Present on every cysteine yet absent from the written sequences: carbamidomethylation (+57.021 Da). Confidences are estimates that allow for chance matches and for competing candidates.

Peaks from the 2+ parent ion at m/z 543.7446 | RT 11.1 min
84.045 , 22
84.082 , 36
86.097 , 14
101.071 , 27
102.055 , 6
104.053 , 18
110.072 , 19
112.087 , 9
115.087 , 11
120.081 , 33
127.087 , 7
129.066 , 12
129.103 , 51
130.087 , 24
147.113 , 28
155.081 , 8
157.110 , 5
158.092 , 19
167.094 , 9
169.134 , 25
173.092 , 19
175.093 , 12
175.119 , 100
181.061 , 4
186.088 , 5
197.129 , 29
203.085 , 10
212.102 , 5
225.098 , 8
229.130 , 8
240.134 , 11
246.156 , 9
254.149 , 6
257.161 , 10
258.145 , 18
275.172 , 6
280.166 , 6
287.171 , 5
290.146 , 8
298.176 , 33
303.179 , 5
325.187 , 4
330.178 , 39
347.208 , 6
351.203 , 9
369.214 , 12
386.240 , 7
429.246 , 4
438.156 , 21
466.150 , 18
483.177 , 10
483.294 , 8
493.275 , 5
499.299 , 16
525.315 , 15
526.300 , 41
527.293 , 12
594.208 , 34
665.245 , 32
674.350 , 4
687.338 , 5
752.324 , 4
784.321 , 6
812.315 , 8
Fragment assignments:
ion	m/z
a1	84.05
K-NH3 immonium	84.08
Q immonium	101.07
H immonium	110.07
F immonium	120.08
y1-H2O	129.10
y1-NH3	130.09
y1	147.11
y2-H2O	257.16
y2-NH3	258.15
y2	275.17
a4	438.16
b4	466.15
internal CGHQ	483.18
y4	493.28
b5	594.21
b6	665.25
a7	784.32
b7	812.32
Assignment: (pyro)-QCGHQAFQK
Estimated confidence: 99%
Formula: C46H67N15O14S | Error: +3.1 ppm | Cleavages seen: 5 of 8 | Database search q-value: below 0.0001 | Species: Felis catus | Measured neutral mass: 1085.475 Da | Order not shown by the fragments: Q1-H4

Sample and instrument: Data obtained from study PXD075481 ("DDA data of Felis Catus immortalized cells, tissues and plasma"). Sample organism: Felis catus. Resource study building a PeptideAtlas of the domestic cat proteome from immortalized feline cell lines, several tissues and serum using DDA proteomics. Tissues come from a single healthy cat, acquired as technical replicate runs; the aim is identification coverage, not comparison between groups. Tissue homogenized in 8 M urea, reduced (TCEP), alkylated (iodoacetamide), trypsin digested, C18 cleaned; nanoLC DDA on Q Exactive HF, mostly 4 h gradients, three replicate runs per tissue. Conditions of this sample: material: brain tissue; health: healthy. The proteins were cleaved with trypsin. Instrument used: Q Exactive HF. Fragmentation used: HCD.